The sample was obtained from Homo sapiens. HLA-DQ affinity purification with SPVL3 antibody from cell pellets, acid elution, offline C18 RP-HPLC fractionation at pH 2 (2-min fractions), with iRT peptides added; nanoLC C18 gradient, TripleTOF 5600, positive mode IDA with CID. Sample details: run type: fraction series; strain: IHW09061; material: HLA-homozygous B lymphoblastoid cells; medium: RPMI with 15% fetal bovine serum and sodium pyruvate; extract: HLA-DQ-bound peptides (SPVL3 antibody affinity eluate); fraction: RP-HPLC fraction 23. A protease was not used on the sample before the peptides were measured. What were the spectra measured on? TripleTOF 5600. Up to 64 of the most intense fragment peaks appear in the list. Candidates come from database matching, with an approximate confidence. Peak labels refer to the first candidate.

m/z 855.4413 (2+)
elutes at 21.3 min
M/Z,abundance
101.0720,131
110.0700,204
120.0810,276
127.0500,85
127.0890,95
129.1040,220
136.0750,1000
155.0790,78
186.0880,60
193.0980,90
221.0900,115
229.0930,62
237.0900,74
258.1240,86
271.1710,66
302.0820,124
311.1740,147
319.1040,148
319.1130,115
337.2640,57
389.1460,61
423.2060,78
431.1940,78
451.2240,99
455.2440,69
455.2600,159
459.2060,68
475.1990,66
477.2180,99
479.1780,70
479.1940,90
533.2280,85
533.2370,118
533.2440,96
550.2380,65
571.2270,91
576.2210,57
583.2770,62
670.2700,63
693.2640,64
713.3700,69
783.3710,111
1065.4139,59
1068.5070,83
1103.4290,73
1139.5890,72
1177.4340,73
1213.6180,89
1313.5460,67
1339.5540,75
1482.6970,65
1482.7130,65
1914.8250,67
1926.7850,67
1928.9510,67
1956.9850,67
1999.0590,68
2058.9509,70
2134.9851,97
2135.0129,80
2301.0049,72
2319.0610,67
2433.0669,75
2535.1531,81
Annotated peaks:
  533.2280 y5
  783.3710 y7 +IH
  1068.5070 y9 +WV
  1482.7130 y13
  311.1740 b3-H2O
  101.0720 Q immonium
  110.0700 H immonium
Matches:
1. VQTLEAWVIHGGRED - 90%
Mods: none; Error: +8.6 ppm; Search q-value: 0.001; Species: Homo sapiens; Observed mass: 1708.868 Da